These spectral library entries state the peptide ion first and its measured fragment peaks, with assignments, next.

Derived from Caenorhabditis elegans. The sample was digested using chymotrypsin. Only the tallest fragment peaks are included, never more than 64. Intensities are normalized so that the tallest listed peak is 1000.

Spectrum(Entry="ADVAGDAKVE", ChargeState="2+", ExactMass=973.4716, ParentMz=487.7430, mzs=[101.071,110.071,129.102,141.066,143.118,155.118,156.077,159.077,171.113,173.129,175.119,177.087,182.129,187.072,187.108,200.140,210.124,215.103,226.083,226.119,228.135,240.135,242.150,244.093,244.130,247.129,258.145,276.167,286.140,297.156,299.208,305.182,315.130,315.166,329.182,337.151,354.178,372.188,375.224,410.241,420.209,425.215,441.738,443.225,443.262,446.261,453.246,456.210,471.257,479.253,524.283,530.257,538.299,542.294,548.268,561.295,618.310,653.326,673.352,689.346,748.383,774.374,781.421,820.432], intensities=[78,179,1000,99,96,79,59,152,86,350,55,88,267,209,107,540,129,61,55,160,67,60,57,321,168,55,77,53,251,131,54,121,184,52,72,86,200,155,133,82,148,50,54,106,51,141,64,60,251,81,87,131,96,273,120,67,211,168,87,191,138,77,71,85], assignment=["","","","","","","","a2","","","","","","b2","","","","","","","","","","","","y2","a3","","b3","","","","","","","","","","y3","","","","","","","y4","","","","","","","","","","","y6","","","y7","","","",""])
Estimated confidence: almost certain

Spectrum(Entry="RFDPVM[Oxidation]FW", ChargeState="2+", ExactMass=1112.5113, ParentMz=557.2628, mzs=[120.080,125.879,127.087,127.450,129.102,130.065,132.080,134.244,136.076,146.060,150.930,155.234,159.092,166.086,173.129,174.084,174.093,187.108,187.145,188.071,203.118,205.097,208.273,208.730,245.093,267.116,294.169,295.111,303.194,306.160,308.166,312.288,326.680,344.165,347.219,352.166,371.129,381.685,401.192,409.221,419.204,433.690,435.203,442.695,500.711,513.278,514.242,516.257,525.263,529.345,587.330,614.339,615.325,631.324,670.367,681.339,698.361,699.890,762.360,817.435,845.431,877.468,881.432,909.430], intensities=[445,18,18,18,74,27,24,18,20,28,20,26,296,32,26,29,22,41,26,790,52,489,23,29,51,177,32,60,26,43,64,21,25,46,74,308,34,59,41,91,1000,30,42,31,29,29,46,384,53,29,307,45,825,35,233,33,316,30,521,282,123,32,313,83], assignment=["Imm-F","","","","","","","","","","","","Imm-W","","","","","","","","","y1","","","","int. M[Oxidation]F-CO","","int. M[Oxidation]F","","","b5²⁺","","","int. PVM[Oxidation]","","y2","","b6²⁺","b3-H2O","","b3","","y3-CH4SO","","","","","b4","p-CH4SO²⁺","","a5","","b5","y5-CH4SO","","","b6-CH4SO","","b6","","b7-CH4SO","","a7","b7"])
Estimated confidence: almost certain